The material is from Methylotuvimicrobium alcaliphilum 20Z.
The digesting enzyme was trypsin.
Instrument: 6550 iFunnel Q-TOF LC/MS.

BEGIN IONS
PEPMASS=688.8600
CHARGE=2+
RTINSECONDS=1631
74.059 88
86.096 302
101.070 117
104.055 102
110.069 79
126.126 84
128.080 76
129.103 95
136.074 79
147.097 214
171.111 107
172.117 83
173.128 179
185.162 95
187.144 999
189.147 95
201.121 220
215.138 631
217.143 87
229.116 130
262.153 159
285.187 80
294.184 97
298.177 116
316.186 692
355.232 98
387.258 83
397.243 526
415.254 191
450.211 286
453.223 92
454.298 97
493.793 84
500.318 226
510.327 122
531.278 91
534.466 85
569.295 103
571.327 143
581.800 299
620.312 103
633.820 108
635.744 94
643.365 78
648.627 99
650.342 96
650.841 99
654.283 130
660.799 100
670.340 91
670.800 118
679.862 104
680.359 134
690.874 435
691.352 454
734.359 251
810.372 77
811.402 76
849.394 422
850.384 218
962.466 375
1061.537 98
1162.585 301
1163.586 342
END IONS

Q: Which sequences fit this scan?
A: TITVIDNGIGMSR
Match confidence: secure, 99%

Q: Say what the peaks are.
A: 262.153 y2 | 450.211 y4 | 620.312 y6 | 734.359 y7 | 962.466 y9 | 1061.537 y10 | 531.278 y10++ | 1162.585 y11 | 581.800 y11++ | 215.138 b2 | 316.186 b3 | 415.254 b4 | 643.365 b6 | 298.177 b3-H2O | 397.243 b4-H2O | 510.327 b5-H2O | 74.059 a1 | 187.144 a2 | 387.258 a4 | 679.862 parent-H2O++ | 171.111 int(GI) | 173.128 int(TV-CO) | 201.121 int(TV) | 229.116 int(ID) | 86.096 L/I immonium | 104.055 M immonium | 680.359 parent-H2O++ M+1 | 1163.586 y11 M+1

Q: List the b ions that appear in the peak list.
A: b2, b3, b4 and b6.

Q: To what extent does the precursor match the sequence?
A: Computed m/z 688.8638, giving -5.4 ppm error.